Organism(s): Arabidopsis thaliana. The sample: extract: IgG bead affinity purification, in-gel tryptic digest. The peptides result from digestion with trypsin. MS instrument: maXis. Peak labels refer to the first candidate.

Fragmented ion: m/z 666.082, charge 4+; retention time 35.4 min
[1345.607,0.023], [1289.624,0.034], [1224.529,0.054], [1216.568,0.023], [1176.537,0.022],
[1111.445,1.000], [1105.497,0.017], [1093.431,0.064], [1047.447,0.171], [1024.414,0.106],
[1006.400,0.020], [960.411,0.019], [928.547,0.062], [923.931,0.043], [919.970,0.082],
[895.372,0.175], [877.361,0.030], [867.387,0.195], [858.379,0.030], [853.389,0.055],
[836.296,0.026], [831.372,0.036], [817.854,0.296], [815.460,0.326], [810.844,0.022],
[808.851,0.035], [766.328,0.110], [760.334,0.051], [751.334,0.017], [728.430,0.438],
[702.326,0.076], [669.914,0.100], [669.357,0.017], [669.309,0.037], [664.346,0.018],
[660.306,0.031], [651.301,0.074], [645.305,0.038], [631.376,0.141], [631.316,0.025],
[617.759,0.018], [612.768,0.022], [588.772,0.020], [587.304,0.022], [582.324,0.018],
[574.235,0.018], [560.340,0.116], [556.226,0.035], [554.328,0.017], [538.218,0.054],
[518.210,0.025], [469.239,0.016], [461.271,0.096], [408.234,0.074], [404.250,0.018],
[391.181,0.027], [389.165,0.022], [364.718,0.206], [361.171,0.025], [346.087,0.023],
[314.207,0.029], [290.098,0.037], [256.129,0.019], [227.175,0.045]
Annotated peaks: 404.250 [y4] | 461.271 [y5 +G] | 560.340 [y6 +V] | 631.376 [y7 +A] | 728.430 [y8 +P] | 364.718 [y8^2] | 815.460 [y9 +S] | 408.234 [y9^2] | 928.547 [y10 +I] | 290.098 [b3 +SSD] | 389.165 [b4 +V] | 518.210 [b5 +E] | 1105.497 [b10] | 1176.537 [b11 +A] | 588.772 [b11^2] | 1289.624 [b12 +I] | 760.334 [b14^2 +DN(+0.98)] | 817.854 [b15^2 +D] | 867.387 [b16^2 +V] | 923.931 [b17^2 +I] | 751.334 [b14-18^2] | 808.851 [b15-18^2] | 858.379 [b16-18^2] | 361.171 [a4] | 256.129 [int. SPA] | 346.087 [int. DN(+0.98)D] | 469.239 [int. PAVGSG]
Best match: SSDVEKDKSEAIDN(+0.98)DVISPAVGSGIK (strong, 95%)
Mods: deamidation on N14
Elemental formula: C111H185N29O46
Calculated mass: 2660.3028 Da
Bonds covered: 15 of 25
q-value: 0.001
Residues whose order the peaks leave open: S1-D3, K6-E10, D13-N14, S23-K26